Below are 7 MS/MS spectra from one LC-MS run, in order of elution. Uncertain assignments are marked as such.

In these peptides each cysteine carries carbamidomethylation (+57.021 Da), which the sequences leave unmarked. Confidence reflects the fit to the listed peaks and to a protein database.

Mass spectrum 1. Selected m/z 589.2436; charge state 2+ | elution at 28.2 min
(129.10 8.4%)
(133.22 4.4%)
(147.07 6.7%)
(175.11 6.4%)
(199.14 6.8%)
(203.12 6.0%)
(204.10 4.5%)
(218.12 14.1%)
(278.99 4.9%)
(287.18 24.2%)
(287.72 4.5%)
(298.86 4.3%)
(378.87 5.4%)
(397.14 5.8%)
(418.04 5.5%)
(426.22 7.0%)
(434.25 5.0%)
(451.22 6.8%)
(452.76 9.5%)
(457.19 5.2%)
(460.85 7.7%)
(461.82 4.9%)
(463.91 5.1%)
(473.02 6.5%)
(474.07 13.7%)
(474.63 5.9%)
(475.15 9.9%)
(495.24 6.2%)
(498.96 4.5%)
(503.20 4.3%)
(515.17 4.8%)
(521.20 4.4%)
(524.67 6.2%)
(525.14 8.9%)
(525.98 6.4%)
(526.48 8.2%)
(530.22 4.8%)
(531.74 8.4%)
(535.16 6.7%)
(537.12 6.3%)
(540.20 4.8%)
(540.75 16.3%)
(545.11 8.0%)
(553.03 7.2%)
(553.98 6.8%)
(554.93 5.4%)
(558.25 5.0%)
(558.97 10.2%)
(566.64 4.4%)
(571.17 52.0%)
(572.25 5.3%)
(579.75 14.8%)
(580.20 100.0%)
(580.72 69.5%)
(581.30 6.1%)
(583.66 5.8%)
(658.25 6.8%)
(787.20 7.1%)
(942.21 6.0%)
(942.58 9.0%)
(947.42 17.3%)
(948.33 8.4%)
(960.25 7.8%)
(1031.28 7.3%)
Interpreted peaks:
y1: 147.07
y2: 218.12
y4: 434.25
y5: 521.20
y6: 658.25
y7: 787.20
y8: 947.42
y8 2+: 474.07
y9 2+: 525.14
b8: 960.25
b9: 1031.28
y1-H2O: 129.10
y5-H2O: 503.20
b8-H2O: 942.21
a2: 203.12
p-H2O 2+: 580.20
y8 iso1: 948.33
Potential peptides:
* ETCEHSSEAK, 0.99

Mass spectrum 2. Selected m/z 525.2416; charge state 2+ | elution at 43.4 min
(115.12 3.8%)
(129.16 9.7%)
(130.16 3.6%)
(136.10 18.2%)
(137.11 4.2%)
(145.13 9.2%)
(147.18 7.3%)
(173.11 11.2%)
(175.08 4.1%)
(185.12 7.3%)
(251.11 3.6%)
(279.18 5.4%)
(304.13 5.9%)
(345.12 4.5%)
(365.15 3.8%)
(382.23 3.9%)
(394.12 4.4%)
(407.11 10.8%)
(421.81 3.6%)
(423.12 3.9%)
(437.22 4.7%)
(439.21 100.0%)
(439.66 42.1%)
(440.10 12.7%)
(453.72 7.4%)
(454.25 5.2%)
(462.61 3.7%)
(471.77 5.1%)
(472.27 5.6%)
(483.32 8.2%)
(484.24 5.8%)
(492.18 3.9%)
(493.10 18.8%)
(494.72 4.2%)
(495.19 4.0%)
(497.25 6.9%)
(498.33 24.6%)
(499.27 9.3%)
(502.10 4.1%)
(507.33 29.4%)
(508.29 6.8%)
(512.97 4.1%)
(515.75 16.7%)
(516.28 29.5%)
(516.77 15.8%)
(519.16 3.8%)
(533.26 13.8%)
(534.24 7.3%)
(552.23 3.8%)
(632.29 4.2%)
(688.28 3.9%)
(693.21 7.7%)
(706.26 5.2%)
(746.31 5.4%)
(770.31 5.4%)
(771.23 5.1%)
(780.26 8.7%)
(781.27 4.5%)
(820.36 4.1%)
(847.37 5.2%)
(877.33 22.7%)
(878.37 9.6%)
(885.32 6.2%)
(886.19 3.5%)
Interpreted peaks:
y1: 147.18
y3: 365.15
y5: 533.26
y6: 693.21
y7: 780.26
y8: 877.33
y8 2+: 439.21
b2: 173.11
y1-H2O: 129.16
b9-H2O: 885.32
a2: 145.13
y7 iso1: 781.27
y8 iso1: 878.37
b9-H2O iso1: 886.19
Potential peptides:
* ATPSCPAAM(ox)K, 0.99

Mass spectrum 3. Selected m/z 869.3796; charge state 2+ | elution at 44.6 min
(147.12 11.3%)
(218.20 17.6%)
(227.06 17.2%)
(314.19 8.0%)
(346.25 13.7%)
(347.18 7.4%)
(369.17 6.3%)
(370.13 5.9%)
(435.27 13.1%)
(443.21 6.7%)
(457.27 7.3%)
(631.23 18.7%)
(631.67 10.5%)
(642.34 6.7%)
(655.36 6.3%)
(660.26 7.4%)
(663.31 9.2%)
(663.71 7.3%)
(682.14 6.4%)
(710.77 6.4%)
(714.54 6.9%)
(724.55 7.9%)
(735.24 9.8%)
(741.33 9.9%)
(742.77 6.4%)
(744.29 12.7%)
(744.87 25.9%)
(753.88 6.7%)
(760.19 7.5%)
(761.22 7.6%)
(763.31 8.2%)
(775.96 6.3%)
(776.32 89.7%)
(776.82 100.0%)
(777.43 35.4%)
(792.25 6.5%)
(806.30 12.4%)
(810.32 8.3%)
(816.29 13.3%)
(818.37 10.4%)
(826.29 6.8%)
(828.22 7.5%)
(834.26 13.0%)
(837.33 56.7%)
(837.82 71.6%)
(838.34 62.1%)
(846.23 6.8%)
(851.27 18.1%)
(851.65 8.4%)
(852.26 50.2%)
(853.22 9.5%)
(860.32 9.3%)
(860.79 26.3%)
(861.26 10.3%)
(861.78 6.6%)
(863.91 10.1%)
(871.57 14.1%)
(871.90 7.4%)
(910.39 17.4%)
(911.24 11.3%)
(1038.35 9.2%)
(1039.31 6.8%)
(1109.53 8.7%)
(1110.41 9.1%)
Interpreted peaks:
y1: 147.12
y2: 218.20
y6: 724.55
y8: 910.39
y9: 1038.35
y10: 1109.53
y12 2+: 663.31
y14 2+: 776.82
b8: 828.22
b7-H2O: 682.14
b8-H2O: 810.32
p-H2O 2+: 860.32
y8 iso1: 911.24
y9 iso1: 1039.31
Potential peptides:
* GEPESEAKGEM(ox)ETEAK, 0.99

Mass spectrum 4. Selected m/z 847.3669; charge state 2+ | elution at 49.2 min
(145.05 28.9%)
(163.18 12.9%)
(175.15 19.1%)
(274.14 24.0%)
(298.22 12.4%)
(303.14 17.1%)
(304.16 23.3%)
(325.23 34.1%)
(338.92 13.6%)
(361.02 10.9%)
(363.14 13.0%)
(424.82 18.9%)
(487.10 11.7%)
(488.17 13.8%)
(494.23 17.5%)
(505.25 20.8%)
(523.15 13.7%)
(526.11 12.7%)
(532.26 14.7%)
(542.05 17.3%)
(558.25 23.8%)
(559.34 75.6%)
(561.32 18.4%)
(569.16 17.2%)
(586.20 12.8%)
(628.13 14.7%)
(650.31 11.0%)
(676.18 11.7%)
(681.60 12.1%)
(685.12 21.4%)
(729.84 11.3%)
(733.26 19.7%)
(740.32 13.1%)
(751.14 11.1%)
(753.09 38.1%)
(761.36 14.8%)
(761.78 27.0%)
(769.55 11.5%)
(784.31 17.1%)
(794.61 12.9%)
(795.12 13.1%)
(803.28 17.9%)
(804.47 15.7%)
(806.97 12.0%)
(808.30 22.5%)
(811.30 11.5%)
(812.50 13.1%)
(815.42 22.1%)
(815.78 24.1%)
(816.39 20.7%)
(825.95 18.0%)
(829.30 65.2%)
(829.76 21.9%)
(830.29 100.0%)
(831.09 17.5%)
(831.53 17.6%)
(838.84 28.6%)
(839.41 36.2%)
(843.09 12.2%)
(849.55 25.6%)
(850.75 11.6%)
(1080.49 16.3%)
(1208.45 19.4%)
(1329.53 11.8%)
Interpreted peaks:
y1: 175.15
y2: 274.14
y4: 558.25
y12 2+: 761.36
b5: 487.10
a2: 145.05
Potential peptides:
* ATQGEQDNYEM(ox)HVR, 0.75

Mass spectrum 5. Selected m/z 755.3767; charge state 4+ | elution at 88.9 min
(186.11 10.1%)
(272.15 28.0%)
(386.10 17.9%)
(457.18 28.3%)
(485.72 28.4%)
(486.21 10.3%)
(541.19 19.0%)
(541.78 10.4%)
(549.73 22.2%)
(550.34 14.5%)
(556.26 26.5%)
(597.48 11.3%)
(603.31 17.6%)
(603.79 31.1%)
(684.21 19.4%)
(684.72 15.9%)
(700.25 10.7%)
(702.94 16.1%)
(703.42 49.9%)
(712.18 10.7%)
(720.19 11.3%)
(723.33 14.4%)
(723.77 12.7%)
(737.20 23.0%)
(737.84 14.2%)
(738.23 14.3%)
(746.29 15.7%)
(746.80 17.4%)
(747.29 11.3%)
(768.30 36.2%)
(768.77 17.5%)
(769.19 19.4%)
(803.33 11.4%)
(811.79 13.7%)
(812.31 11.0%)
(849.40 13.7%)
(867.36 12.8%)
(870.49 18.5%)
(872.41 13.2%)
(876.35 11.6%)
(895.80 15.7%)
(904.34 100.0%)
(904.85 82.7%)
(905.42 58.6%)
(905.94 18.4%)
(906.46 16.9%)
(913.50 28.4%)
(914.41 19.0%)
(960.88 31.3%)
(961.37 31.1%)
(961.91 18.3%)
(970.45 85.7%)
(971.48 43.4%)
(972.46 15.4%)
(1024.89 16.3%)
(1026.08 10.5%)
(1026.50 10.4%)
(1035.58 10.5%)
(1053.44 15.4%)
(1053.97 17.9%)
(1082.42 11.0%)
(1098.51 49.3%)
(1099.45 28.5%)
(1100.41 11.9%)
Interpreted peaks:
y2: 272.15
y3: 386.10
y5: 556.26
y6: 703.42
y8: 913.50
y8 2+: 457.18
y9: 970.45
y9 2+: 485.72
y10: 1098.51
y10 2+: 549.73
b16 2+: 768.30
b17 2+: 811.79
b18 2+: 876.35
b19 2+: 904.34
b20 2+: 960.88
b21 2+: 1024.89
b22 2+: 1053.97
b15-H2O 2+: 723.77
y8 iso1: 914.41
y9 iso1: 971.48
y10 iso1: 1099.45
Potential peptides:
* GM(ox)QGPPHPHGIQGGPASQGIQGPLM(ox)GLNPR, 0.90

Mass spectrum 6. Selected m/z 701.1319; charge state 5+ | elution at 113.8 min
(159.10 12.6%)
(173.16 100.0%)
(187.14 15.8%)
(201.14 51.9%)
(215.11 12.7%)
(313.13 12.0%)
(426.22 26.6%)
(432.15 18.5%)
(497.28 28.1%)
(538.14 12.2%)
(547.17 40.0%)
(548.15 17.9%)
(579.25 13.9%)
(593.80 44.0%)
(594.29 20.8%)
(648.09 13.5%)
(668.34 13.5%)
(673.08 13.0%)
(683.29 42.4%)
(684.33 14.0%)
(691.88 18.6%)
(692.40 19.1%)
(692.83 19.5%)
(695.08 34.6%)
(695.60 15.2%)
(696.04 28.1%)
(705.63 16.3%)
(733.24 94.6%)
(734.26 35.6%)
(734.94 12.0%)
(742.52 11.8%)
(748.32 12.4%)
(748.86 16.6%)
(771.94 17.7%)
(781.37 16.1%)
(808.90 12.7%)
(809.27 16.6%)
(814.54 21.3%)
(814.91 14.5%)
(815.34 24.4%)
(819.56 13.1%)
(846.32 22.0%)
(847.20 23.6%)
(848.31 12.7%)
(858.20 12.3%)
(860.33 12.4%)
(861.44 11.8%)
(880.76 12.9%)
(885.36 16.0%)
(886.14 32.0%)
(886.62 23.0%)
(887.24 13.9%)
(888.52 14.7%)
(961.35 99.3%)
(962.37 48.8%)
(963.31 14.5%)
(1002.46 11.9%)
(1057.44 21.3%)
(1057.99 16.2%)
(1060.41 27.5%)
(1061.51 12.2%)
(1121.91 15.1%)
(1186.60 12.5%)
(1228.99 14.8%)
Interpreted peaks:
y3: 432.15
y4: 547.17
y5: 733.24
y6: 846.32
y7: 961.35
y8: 1060.41
b2: 201.14
b23 3+: 886.14
a2: 173.16
immonium W: 159.10
y4 iso1: 548.15
y5 iso1: 734.26
y7 iso1: 962.37
y8 iso1: 1061.51
Potential peptides:
* TVYTGIDHHWKDPVFATCGQQVDIWDEQR, 0.90

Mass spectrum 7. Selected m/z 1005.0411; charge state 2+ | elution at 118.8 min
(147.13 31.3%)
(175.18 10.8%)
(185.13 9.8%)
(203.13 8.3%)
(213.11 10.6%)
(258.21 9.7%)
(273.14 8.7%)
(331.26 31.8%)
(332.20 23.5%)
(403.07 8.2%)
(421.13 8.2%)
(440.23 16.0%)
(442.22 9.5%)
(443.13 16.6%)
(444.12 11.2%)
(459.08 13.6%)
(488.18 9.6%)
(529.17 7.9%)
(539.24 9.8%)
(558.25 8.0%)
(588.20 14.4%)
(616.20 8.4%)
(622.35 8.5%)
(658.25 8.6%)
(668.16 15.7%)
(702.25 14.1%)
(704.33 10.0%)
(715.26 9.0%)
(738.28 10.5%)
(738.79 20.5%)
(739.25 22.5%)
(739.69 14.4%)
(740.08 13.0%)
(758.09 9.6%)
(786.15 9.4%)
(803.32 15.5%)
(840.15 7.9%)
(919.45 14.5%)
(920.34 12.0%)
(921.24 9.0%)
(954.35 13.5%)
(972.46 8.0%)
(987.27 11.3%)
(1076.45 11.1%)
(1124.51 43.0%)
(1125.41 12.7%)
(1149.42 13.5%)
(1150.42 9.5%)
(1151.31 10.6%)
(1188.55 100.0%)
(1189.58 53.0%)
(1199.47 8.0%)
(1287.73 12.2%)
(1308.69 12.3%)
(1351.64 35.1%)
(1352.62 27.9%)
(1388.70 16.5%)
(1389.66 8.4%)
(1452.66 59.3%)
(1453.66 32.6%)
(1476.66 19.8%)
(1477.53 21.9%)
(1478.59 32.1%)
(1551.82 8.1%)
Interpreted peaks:
y1: 175.18
y4: 488.18
y5: 616.20
y6: 715.26
y10: 1188.55
y11: 1351.64
y12: 1452.66
y13: 1551.82
b2: 185.13
b7: 658.25
b5-H2O: 440.23
b6-H2O: 539.24
b8-H2O: 803.32
a6: 529.17
y10 iso1: 1189.58
y11 iso1: 1352.62
y12 iso1: 1453.66
Potential peptides:
* AIATTVTYPM(ox)QTVQSILR, 0.99

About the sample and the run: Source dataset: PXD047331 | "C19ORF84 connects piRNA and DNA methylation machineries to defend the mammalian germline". Derived from Mus musculus. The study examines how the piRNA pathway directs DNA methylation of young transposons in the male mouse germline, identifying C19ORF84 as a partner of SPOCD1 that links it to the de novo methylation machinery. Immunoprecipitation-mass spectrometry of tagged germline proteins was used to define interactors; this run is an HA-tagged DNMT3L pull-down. HA immunoprecipitation, on-bead/in-solution tryptic digestion, StageTip cleanup; 50 cm EASY-Spray C18, 190 min gradient on Ultimate 3000 coupled to Orbitrap Fusion Lumos, HCD with ion trap MS2. Cleaved with trypsin. Recorded with HCD fragmentation (instrument: Orbitrap Fusion Lumos). Low-resolution MS/MS; allow 0.5 m/z on fragment masses.